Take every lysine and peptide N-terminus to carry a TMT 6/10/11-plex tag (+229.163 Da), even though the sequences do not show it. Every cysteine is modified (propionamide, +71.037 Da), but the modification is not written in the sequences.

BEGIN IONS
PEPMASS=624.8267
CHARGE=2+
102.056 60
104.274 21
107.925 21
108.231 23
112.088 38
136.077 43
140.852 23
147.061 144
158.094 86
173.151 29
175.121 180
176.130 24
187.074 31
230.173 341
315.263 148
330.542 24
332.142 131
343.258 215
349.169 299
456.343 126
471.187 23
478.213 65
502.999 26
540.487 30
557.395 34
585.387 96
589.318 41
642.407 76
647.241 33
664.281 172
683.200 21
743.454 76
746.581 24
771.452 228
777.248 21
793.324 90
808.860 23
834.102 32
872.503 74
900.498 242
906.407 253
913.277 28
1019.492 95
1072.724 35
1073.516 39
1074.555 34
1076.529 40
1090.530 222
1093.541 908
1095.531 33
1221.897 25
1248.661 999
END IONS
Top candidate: LLEGEECR, near certain, 99%
Modified residues: only the fixed ones | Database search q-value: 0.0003 | Observed mass: 1247.639 Da | Order not shown by the fragments: none
Identified fragments: y1 (175.121); y2 (349.169); y3 (478.213); y5 (664.281); y6 (793.324); y7 (906.407); b1 (343.258); b2 (456.343); b3 (585.387); b4 (642.407); b5 (771.452); b6 (900.498); y1-17 (158.094); y2-17 (332.142); a1 (315.263); a3 (557.395); a5 (743.454); a6 (872.503); precursor (1248.661); internal-EG (187.074); imm(E) (102.056); imm(R-17) (112.088); tag ion (230.173)

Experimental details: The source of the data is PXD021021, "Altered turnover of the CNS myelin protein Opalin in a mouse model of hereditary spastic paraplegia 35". Sample: Mus musculus. Experimental condition: material: brain myelin; mixed conditions: wild type and FA2H knockout at 6, 13 and 17 months. Enzyme used for proteolysis: trypsin. MS instrument: LTQ Orbitrap Velos. The peak lists were processed by MaxQuant, which moves fragments of known charge to their 1+ m/z.